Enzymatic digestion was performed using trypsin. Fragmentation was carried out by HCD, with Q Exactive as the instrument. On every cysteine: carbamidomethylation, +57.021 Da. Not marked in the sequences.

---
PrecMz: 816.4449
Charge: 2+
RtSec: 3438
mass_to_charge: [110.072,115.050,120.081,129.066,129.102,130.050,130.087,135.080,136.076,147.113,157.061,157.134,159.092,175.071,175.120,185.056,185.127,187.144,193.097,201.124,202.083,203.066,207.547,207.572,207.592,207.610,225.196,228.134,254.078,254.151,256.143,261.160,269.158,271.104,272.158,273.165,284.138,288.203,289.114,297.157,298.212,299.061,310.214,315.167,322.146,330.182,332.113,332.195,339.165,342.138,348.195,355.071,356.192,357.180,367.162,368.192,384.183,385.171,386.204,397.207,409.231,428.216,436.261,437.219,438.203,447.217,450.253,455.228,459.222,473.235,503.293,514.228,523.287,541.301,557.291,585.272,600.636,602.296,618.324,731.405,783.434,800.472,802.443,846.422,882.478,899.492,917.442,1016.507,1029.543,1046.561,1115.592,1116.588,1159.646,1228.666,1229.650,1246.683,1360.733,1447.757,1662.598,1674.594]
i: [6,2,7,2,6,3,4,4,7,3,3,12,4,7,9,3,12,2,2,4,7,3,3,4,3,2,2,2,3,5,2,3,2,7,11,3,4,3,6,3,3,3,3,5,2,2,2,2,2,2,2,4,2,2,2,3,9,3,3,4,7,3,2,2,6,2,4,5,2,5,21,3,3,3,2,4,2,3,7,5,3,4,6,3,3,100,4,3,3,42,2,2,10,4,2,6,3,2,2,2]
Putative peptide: ALSNSLFPALDSQLR (prob. 99%)
Modifications: none
Molecular formula: C72H118N20O23
Theoretical neutral mass: 1630.8679 Da
Cleavages seen: 12 of 14
Stretches of unproven order: A1-L2, S12-Q13
Peak assignments:
175.12	y(1)
288.20	y(2)
503.29	y(4)
618.32	y(5)
731.41	y(6)
802.44	y(7)
899.49	y(8)
450.25	y(8)(2+)
1046.56	y(9)
1159.65	y(10)
1246.68	y(11)
1360.73	y(12)
1447.76	y(13)
185.13	b(2)
272.16	b(3)
386.20	b(4)
473.24	b(5)
882.48	y(8)-NH3
1029.54	y(9)-NH3
1228.67	y(11)-H2O
1229.65	y(11)-NH3
254.15	b(3)-H2O
368.19	b(4)-H2O
455.23	b(5)-H2O
157.13	a(2)
175.07	internal DS-CO
185.06	internal DS-H2O
201.12	internal LS
202.08	internal SN
203.07	internal DS
261.16	internal LF
271.10	internal SNS-H2O
289.11	internal SNS
297.16	internal LSN-H2O
315.17	internal LSN
330.18	internal SLF-H2O
348.20	internal SLF
397.21	internal PALD
120.08	imm. F